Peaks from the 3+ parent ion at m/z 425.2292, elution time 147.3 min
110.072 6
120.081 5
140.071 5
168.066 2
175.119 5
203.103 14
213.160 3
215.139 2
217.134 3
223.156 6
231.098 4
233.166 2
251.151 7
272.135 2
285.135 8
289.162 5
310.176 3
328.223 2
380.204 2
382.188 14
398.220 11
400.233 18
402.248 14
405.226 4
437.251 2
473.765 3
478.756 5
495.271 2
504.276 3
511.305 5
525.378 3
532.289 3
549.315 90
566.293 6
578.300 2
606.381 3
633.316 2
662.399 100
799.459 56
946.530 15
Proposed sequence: TEPFHIFLGGR (99%)
Precursor error: +3.3 ppm
Bonds covered: 8 of 10
Neutral mass: 1272.666 Da
Residues the ladder does not order: T1-E2
Ions assigned: 175.119 [y1] | 289.162 [y3] | 402.248 [y4] | 549.315 [y5] | 662.399 [y6] | 799.459 [y7] | 400.233 [y7++] | 946.530 [y8] | 473.765 [y8++] | 231.098 [b2] | 272.135 [y3-NH3] | 532.289 [y5-NH3] | 578.300 [y10-NH3++] | 203.103 [a2] | 223.156 [HI-CO internal] | 251.151 [HI internal] | 285.135 [FH internal] | 382.188 [PFH internal] | 398.220 [FHI internal] | 495.271 [PFHI internal] | 511.305 [HIFL internal] | 110.072 [imm(H)] | 120.081 [imm(F)]

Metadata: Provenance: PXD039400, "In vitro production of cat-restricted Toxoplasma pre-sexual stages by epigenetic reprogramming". The study's record names Homo sapiens and Toxoplasma gondii RH. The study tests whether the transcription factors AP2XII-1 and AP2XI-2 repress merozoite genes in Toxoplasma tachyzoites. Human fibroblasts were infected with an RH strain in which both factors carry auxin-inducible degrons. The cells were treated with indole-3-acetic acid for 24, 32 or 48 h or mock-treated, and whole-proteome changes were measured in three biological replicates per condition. Infected human fibroblasts were lysed in cell lysis buffer. Proteins were stacked on a NuPAGE gel and digested in-gel with trypsin. NanoLC-MS/MS used a 200 cm µPAC column, a 360-min gradient and a Q Exactive HF. Recorded for this sample: strain: RH AP2XII-1 mAID / AP2XI-2 mAID; material: infected human foreskin fibroblast cells; genotype: AP2XII-1 and AP2XI-2 conditional double knockdown (auxin-inducible degron); treatment: indole-3-acetic acid (AP2 depletion); time: 48 h; medium: DMEM with 10% fetal bovine serum. Digested with trypsin. Data were collected on Q Exactive HF.